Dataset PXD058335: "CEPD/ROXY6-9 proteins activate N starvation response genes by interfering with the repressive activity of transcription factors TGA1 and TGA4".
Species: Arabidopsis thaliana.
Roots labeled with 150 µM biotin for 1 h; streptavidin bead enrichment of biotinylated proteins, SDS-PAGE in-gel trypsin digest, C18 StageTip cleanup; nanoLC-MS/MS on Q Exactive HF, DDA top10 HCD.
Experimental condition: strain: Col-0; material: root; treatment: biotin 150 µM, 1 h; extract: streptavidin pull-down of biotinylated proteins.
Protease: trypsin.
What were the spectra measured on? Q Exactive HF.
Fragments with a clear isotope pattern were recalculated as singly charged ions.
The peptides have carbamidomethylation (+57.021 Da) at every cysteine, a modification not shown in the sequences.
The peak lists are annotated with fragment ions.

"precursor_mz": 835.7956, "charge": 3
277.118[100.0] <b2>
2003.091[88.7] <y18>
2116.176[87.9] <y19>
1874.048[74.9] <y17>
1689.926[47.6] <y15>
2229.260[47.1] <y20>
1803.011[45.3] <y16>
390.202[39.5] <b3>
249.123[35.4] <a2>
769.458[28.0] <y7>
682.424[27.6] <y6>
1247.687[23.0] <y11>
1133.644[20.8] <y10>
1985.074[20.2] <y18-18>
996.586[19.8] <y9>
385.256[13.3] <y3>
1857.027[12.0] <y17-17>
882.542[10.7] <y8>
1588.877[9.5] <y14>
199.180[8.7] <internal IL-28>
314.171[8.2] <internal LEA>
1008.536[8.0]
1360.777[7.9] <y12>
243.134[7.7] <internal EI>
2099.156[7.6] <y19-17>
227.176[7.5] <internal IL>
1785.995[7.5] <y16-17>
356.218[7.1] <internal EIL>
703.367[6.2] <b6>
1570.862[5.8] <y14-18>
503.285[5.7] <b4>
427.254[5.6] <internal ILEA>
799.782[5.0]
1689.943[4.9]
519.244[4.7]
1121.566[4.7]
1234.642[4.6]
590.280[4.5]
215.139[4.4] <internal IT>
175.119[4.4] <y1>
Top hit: FEILEAITS(fo)LLNHNISPSLPLR
Confidence in the match: moderate
Runners-up: FEILEAIT(fo)SLLNHNISPSLPLR [very weak]
Neutral mass: 2504.365 Da